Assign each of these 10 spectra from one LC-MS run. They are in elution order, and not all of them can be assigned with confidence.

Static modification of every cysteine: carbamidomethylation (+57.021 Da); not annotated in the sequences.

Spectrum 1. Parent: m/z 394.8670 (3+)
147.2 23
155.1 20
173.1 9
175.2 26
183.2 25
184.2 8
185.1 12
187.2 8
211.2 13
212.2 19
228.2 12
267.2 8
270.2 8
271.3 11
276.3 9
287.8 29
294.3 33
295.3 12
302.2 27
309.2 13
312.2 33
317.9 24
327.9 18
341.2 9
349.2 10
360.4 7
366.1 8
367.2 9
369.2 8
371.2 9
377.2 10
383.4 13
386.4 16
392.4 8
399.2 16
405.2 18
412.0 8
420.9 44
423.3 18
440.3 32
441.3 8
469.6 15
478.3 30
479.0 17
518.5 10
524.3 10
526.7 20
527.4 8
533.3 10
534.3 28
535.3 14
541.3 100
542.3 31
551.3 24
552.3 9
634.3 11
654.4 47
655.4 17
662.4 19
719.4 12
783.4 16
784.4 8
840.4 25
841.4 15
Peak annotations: 175.2 (y(1)), 312.2 (y(2)), 440.3 (y(3)), 541.3 (y(4)), 271.3 (y(4)++), 654.4 (y(5)), 327.9 (y(5)++), 783.4 (y(6)), 392.4 (y(6)++), 840.4 (y(7)), 420.9 (y(7)++), 478.3 (y(8)++), 228.2 (b(2)), 294.3 (y(2)-H2O), 423.3 (y(3)-NH3), 524.3 (y(4)-NH3), 441.3 (y(3) isotope), 542.3 (y(4) isotope), 655.4 (y(5) isotope), 784.4 (y(6) isotope), 841.4 (y(7) isotope)
Candidate peptides: {"LNN[+0.9840]GEITQHR": "95%"}
Formula: C48H79N17O18; Monoisotopic mass: 1181.5789 Da; Cleavages seen: 8 of 9; Residues whose order the peaks leave open: L1-N2

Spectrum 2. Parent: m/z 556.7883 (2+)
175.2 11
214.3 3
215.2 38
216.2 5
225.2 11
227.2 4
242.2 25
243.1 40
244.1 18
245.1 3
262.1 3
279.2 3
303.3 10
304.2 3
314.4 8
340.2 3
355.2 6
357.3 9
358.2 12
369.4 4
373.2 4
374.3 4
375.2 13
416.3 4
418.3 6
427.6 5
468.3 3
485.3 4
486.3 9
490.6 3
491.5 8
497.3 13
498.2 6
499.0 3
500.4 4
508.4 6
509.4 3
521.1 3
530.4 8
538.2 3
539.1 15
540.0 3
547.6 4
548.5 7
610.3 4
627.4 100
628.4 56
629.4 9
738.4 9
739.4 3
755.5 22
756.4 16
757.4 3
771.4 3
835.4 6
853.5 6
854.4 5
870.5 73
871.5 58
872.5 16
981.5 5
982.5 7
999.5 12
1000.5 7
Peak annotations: 175.2 (y(1)), 303.3 (y(2)), 416.3 (y(3)), 530.4 (y(4)), 627.4 (y(5)), 314.4 (y(5)++), 756.4 (y(6)), 871.5 (y(7)), 999.5 (y(8)), 500.4 (y(8)++), 242.2 (b(2)), 357.3 (b(3)), 486.3 (b(4)), 610.3 (y(5)-NH3), 738.4 (y(6)-H2O), 853.5 (y(7)-H2O), 981.5 (y(8)-H2O), 982.5 (y(8)-NH3), 225.2 (b(2)-NH3), 340.2 (b(3)-NH3), 468.3 (b(4)-H2O), 214.3 (a(2)), 757.4 (y(6) isotope), 872.5 (y(7) isotope), 1000.5 (y(8) isotope)
Candidate peptides: {"LQDQ[+0.9840]PNIQR": "90%", "LQDQPN[+0.9840]IQR": "5%"}
Same sequence; the site is what is uncertain.
Formula: C46H77N15O17; Monoisotopic mass: 1111.5622 Da; Cleavages seen: 8 of 8; Residues whose order the peaks leave open: none

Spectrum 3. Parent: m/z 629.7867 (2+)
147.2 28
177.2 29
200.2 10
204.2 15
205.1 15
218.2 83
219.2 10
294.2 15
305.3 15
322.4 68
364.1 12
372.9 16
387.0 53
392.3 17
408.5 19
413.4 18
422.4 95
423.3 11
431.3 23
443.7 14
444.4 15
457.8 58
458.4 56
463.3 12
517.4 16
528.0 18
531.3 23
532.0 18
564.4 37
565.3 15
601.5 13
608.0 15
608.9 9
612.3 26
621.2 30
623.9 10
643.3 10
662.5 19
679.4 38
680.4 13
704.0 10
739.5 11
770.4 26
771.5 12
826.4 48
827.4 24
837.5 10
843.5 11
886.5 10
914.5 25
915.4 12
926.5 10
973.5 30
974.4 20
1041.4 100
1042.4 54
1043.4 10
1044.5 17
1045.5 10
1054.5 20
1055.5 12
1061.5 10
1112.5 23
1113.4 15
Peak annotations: 147.2 (y(1)), 218.2 (y(2)), 770.4 (y(7)), 1054.5 (y(10)), 528.0 (y(10)++), 601.5 (y(11)++), 205.1 (b(2)), 926.5 (b(9)), 1041.4 (b(10)), 1112.5 (b(11)), 200.2 (y(2)-H2O), 643.3 (b(7)-H2O), 177.2 (a(2)), 771.5 (y(7) isotope), 1042.4 (b(10) isotope), 1055.5 (y(10) isotope), 1113.4 (b(11) isotope)
Candidate peptides: {"GFGNIATNEDAK with a sodium ion in place of a proton (+21.982 Da) (unlocalised)": "90%"}

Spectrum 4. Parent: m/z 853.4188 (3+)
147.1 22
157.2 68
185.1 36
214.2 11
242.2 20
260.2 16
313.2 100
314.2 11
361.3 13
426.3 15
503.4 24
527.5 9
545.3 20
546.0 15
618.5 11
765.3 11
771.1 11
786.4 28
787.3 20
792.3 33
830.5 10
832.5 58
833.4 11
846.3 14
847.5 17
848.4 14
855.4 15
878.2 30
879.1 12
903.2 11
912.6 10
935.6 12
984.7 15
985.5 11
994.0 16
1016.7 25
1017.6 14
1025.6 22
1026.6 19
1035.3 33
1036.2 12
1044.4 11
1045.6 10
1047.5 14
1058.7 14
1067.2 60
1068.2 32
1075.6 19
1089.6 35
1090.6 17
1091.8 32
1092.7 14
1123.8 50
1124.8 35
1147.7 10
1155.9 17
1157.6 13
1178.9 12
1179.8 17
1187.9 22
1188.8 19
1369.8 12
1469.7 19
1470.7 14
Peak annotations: 147.1 (y(1)), 260.2 (y(2)), 361.3 (y(3)), 503.4 (y(5)), 618.5 (y(6)), 1089.6 (y(10)), 545.3 (y(10)++), 878.2 (y(16)++), 1016.7 (y(18)++), 1067.2 (y(19)++), 1123.8 (y(20)++), 1187.9 (y(21)++), 792.3 (y(21)+++), 185.1 (b(2)), 313.2 (b(3)), 426.3 (b(4)), 527.5 (b(5)), 1469.7 (b(13)), 242.2 (y(2)-H2O), 786.4 (b(7)-H2O), 157.2 (a(2)), 847.5 (precursor-H2O+++), 1090.6 (y(10) isotope), 1470.7 (b(13) isotope)
Candidate peptides: {"AIQLTYNPDESSKPNM[+15.9949]IDAATLK + a sodium ion in place of a proton (+21.982 Da) (site open)": "85%", "AIQLTYNPDESSKP[+15.9949]NMIDAATLK with a sodium ion in place of a proton (+21.982 Da); the site is not settled": "5%"}
Same sequence; the site is what is uncertain.

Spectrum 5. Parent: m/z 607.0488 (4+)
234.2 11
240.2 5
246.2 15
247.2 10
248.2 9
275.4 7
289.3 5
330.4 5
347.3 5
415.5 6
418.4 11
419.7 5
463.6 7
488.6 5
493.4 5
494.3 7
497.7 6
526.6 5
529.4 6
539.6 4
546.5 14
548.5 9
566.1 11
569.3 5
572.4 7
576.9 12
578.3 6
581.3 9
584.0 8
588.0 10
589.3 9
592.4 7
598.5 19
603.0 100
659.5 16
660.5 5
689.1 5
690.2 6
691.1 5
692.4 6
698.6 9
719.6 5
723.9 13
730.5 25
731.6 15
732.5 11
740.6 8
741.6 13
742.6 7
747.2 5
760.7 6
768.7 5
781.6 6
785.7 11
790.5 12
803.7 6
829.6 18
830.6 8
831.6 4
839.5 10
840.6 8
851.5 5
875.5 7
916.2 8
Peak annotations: 234.2 (y(2)), 347.3 (y(3)), 418.4 (y(4)), 546.5 (y(5)), 659.5 (y(6)), 730.5 (y(7)), 829.6 (y(8)), 584.0 (y(11)++), 698.6 (y(13)++), 785.7 (y(15)++), 916.2 (y(18)++), 723.9 (y(21)+++), 529.4 (y(5)-NH3), 240.2 (b(2)-NH3), 578.3 (b(5)-NH3), 692.4 (b(7)-NH3), 740.6 (b(14)-H2O++), 603.0 (precursor-H2O++++), 660.5 (y(6) isotope), 731.6 (y(7) isotope), 830.6 (y(8) isotope)
Candidate peptides: {"QQNSHGGFSSTQDTVVALQALSK, carrying a sodium ion in place of a proton (+21.982 Da) at an undetermined site": "90%"}

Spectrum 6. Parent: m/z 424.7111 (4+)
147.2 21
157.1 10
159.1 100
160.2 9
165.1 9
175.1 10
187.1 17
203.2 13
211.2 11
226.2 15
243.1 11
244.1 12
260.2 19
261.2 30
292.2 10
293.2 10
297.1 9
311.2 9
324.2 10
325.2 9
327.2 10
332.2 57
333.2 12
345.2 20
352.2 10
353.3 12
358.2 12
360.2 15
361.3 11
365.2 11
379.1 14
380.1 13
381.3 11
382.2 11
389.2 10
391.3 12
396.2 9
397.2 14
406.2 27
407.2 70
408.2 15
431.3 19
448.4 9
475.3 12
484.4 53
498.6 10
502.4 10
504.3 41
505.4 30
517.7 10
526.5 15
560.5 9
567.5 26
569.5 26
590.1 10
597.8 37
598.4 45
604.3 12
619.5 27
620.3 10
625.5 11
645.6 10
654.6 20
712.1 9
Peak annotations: 147.2 (y(1)), 261.2 (y(2)), 332.2 (y(3)), 431.3 (y(4)), 502.4 (y(5)), 498.6 (y(9)++), 569.5 (y(11)++), 654.6 (y(13)++), 712.1 (y(14)++), 187.1 (b(2)), 389.2 (b(4)), 484.4 (b(10)++), 597.8 (b(12)++), 244.1 (y(2)-NH3), 159.1 (a(2))
Candidate peptides: {"SVSDGIAALDLNAVANK with a calcium ion in place of two protons (+37.947 Da) (unlocalised)": "90%"}

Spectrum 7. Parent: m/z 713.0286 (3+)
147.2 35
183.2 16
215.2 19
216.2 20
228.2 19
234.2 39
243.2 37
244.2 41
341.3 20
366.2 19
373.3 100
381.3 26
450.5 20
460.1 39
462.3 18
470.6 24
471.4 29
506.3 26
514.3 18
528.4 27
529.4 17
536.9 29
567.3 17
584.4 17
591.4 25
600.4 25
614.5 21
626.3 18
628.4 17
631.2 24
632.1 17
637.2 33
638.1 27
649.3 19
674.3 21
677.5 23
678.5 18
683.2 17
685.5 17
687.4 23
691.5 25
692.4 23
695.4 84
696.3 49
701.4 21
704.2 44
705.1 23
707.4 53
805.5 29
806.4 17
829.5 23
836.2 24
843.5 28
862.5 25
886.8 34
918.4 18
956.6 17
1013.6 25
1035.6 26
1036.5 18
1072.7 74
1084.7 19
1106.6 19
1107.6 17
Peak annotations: no ion series assigned
Candidate peptides: unidentified

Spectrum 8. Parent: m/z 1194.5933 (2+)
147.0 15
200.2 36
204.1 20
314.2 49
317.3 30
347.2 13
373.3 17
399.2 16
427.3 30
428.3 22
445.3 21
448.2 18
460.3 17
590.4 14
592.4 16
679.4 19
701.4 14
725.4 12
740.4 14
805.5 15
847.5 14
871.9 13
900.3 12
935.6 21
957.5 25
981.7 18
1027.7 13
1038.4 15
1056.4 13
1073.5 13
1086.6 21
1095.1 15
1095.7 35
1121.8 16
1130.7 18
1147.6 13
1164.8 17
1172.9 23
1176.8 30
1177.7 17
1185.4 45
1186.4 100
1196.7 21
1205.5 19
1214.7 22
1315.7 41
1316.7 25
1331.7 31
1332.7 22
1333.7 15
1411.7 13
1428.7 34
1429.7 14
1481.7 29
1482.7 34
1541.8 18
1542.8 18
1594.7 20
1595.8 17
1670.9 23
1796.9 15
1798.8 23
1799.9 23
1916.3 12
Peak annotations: 147.0 (y(1)), 317.3 (y(3)), 445.3 (y(4)), 592.4 (y(5)), 679.4 (y(6)), 935.6 (y(9)), 1086.6 (y(10)), 1214.7 (y(11)), 1315.7 (y(12)), 1428.7 (y(13)), 1541.8 (y(14)), 1670.9 (y(15)), 1798.8 (y(16)), 900.3 (y(16)++), 981.7 (y(17)++), 1038.4 (y(18)++), 1095.1 (y(19)++), 200.2 (b(2)), 314.2 (b(3)), 427.3 (b(4)), 590.4 (b(5)), 847.5 (b(7)), 1073.5 (b(9)), 1796.9 (b(16)), 1196.7 (y(11)-H2O), 1411.7 (y(13)-NH3), 701.4 (b(6)-NH3), 1482.7 (a(13)), 1185.4 (precursor-H2O++), 1316.7 (y(12) isotope), 1429.7 (y(13) isotope), 1542.8 (y(14) isotope), 1799.9 (y(16) isotope)
Candidate peptides: {"AQNLYQELLTQEGQASFQGLK with a sodium ion in place of a proton (+21.982 Da); the site is not settled": "90%"}

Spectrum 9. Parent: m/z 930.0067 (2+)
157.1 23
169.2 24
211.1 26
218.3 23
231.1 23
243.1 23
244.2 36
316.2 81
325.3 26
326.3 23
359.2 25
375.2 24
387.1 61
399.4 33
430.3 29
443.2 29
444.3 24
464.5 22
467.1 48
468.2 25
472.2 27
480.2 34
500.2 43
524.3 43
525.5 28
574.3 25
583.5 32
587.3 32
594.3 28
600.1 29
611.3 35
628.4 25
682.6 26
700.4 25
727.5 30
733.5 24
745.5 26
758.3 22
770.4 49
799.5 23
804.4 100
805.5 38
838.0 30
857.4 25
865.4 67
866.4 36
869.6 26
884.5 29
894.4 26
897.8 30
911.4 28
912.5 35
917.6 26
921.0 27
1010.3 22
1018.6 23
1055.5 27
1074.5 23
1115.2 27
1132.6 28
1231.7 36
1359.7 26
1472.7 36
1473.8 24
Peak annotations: 218.3 (y(2)), 480.2 (y(4)), 594.3 (y(5)), 804.4 (y(7)), 917.6 (y(8)), 1018.6 (y(9)), 1132.6 (y(10)), 1231.7 (y(11)), 1359.7 (y(12)), 1472.7 (y(13)), 894.4 (y(16)++), 169.2 (b(2)), 316.2 (b(3)), 387.1 (b(4)), 500.2 (b(5)), 628.4 (b(6)), 727.5 (b(7)), 1055.5 (b(10)), 611.3 (b(6)-NH3), 359.2 (a(4)), 472.2 (a(5)), 921.0 (precursor-H2O++), 805.5 (y(7) isotope), 1473.8 (y(13) isotope)
Candidate peptides: {"APFALQVNTLPLNFDKA": "99%"}
Formula: C87H135N21O24; Monoisotopic mass: 1857.9989 Da; Cleavages seen: 13 of 16; Peptide ends: one end was not made by the enzyme; Residues whose order the peaks leave open: P11-L12, F14-D15, K16-A17

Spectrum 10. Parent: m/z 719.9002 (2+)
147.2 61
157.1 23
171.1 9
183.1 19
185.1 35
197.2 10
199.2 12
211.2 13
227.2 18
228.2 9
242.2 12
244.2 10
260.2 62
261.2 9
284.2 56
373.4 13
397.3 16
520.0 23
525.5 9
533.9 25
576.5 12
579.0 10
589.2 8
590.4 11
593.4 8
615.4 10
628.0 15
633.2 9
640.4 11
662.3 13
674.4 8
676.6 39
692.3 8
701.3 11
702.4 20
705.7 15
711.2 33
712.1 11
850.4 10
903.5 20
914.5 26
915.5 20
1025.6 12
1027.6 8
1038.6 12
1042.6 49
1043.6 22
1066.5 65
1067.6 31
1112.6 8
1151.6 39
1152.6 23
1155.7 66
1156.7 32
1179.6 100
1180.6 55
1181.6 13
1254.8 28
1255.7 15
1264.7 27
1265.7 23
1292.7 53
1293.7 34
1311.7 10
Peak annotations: 147.2 (y(1)), 260.2 (y(2)), 373.4 (y(3)), 593.4 (y(5)), 914.5 (y(8)), 1042.6 (y(9)), 1155.7 (y(10)), 1254.8 (y(11)), 628.0 (y(11)++), 676.6 (y(12)++), 185.1 (b(2)), 284.2 (b(3)), 397.3 (b(4)), 525.5 (b(5)), 662.3 (b(6)), 903.5 (b(9)), 1066.5 (b(10)), 1179.6 (b(11)), 1292.7 (b(12)), 242.2 (y(2)-H2O), 1025.6 (y(9)-NH3), 157.1 (a(2)), 1038.6 (a(10)), 1264.7 (a(12)), 711.2 (precursor-H2O++), 1043.6 (y(9) isotope), 1067.6 (b(10) isotope), 1156.7 (y(10) isotope), 1180.6 (b(11) isotope), 1255.7 (y(11) isotope), 1293.7 (b(12) isotope)
Candidate peptides: {"SPVLQDIAGYLLK plus a sodium ion in place of a proton (+21.982 Da), site not determined": "90%"}

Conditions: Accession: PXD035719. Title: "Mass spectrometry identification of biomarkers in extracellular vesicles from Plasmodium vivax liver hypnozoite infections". Sample details: material: plasma extracellular vesicles. The proteins underwent trypsin digestion. Run on Orbitrap Fusion Lumos, fragmented with HCD. MS2 resolution: low (0.5 m/z tolerance).